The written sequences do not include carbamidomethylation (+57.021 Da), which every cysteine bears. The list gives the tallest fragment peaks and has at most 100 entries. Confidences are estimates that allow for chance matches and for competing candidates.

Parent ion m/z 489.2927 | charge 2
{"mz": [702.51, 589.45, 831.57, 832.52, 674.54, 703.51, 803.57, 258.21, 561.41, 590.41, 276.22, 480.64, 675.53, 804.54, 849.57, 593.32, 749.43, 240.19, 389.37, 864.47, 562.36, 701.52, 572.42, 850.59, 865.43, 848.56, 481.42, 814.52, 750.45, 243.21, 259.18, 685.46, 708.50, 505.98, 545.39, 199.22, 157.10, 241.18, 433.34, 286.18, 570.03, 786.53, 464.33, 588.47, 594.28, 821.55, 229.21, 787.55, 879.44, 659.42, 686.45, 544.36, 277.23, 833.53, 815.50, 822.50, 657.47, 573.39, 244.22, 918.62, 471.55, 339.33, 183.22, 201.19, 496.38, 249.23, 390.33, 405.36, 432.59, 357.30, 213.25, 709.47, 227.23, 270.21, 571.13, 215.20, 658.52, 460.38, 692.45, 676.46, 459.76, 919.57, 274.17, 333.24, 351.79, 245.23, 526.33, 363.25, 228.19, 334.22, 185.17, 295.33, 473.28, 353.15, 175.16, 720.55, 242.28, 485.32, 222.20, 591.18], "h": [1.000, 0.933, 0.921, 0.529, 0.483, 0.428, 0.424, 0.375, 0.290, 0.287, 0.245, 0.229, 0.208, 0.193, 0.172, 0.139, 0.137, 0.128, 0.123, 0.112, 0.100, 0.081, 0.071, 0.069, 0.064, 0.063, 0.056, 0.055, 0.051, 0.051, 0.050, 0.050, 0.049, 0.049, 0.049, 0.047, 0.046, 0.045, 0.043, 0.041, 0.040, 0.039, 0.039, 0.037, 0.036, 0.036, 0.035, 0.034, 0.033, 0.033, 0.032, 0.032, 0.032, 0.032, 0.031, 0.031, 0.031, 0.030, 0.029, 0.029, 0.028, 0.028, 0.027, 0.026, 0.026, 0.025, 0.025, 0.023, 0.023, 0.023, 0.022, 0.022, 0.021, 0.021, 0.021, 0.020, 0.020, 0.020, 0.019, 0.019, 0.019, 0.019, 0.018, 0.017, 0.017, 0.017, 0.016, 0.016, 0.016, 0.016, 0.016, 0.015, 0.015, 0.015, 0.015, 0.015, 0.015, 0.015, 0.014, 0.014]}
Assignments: 276.22 = y(2) +EK, 389.37 = y(3) +L, 545.39 = y(5) +GV, 708.50 = y(6) +Y, 821.55 = y(7) +I, 270.21 = b(2) +RI, 433.34 = b(3) +Y, 589.45 = b(5) +GV, 702.51 = b(6) +L, 831.57 = b(7) +E, 258.21 = y(2)-H2O, 572.42 = b(5)-NH3, 685.46 = b(6)-NH3, 814.52 = b(7)-NH3, 405.36 = a(3), 561.41 = a(5), 803.57 = a(7) or y(7)-H2O, 480.64 = precursor-H2O^2+, 390.33 = y(3) 13C, 573.39 = b(5)-NH3 13C, 590.41 = b(5) 13C, 703.51 = b(6) 13C, 709.47 = y(6) 13C, 815.50 = b(7)-NH3 13C, 832.52 = b(7) 13C
Top hit: RIYGVLEK - 90%; or EKFLAITR - 5%
The fragments do not clearly separate these candidates.
Modifications: none
Formula: C45H76N12O12
Calculated monoisotopic mass: 976.5706 Da
Precursor mass error: +0.3 ppm
Intensity explained: 63%
Bonds covered: 6 of 7
Measured neutral mass: 976.571 Da

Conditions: The sample: organism: enrichment culture (Acetobacterium wieringae and Comamonas sp.); material: cells; medium: H2/bicarbonate minimal medium; treatment: isoprene; time: 10 days. The digestion used trypsin. Measured on Orbitrap Fusion Lumos (HCD). Fragment masses are of low resolution, good to about 0.5 m/z.